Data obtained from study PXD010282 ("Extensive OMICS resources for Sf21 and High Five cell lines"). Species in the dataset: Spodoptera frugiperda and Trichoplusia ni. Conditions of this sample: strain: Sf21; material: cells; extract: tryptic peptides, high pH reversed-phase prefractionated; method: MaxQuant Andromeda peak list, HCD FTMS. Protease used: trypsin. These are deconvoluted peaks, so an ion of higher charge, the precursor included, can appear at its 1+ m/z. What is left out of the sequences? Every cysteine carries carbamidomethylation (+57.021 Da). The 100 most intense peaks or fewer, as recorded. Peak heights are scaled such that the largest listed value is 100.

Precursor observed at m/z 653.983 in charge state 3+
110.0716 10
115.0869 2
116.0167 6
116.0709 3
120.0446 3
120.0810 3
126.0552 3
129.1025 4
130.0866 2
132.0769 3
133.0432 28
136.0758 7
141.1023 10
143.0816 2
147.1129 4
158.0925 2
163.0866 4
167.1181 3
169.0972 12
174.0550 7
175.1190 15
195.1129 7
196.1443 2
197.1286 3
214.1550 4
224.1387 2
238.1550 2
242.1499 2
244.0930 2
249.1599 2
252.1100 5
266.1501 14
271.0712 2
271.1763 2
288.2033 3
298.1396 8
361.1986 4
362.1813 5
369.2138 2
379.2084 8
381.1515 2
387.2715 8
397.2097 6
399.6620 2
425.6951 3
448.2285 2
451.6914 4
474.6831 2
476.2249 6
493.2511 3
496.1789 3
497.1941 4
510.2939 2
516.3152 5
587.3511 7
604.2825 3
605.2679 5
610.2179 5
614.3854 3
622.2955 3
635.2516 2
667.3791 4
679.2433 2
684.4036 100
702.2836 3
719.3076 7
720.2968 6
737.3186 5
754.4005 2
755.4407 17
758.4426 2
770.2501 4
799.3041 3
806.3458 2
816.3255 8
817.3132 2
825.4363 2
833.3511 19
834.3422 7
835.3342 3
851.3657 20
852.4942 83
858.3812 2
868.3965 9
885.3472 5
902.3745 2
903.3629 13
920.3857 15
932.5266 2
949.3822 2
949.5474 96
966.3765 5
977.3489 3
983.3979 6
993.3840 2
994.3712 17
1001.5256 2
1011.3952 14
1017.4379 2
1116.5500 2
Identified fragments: 110.0716 (immonium H); 133.0432 (immonium C(cam)); 141.1023 (PA-CO internal); 158.0925 (y1-NH3); 167.1181 (PP-CO internal); 169.0972 (PA internal); 175.1190 (y1); 195.1129 (PP internal); 214.1550 (a2); 224.1387 (b2-H2O); 242.1499 (b2); 244.0930 (NE internal); 252.1100 (HN internal); 266.1501 (PPA internal); 271.1763 (y2-NH3); 288.2033 (y2); 298.1396 (PAE internal); 361.1986 (b3-H2O); 362.1813 (b3-NH3); 379.2084 (b3); 381.1515 (HNE internal); 387.2715 (y3); 397.2097 (PAEV internal); 476.2249 (b4-NH3); 493.2511 (b4); 496.1789 (HNED internal); 497.1941 (b8-H2O++); 510.2939 (PAEVL internal); 516.3152 (y4); 587.3511 (y5); 604.2825 (b5-H2O); 605.2679 (b5-NH3); 622.2955 (b5); 667.3791 (y6-NH3); 684.4036 (y6); 719.3076 (b6-H2O); 720.2968 (b6-NH3); 737.3186 (b6); 755.4407 (y7); 833.3511 (b7-H2O); 834.3422 (b7-NH3); 851.3657 (b7); 852.4942 (y8); 932.5266 (y9-NH3); 949.5474 (y9); 983.3979 (a8); 993.3840 (b8-H2O); 994.3712 (b8-NH3); 1011.3952 (b8)
Likeliest peptide: QIHNEDNCPPAPAEVLR - secure, 99%
Modifications: only the fixed ones | Theoretical neutral mass: 1958.9269 Da | Backbone bonds with an ion: 15 of 16 | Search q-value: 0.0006 | Precursor neutral mass: 1958.927 Da | Residues the ladder does not order: Q1-I2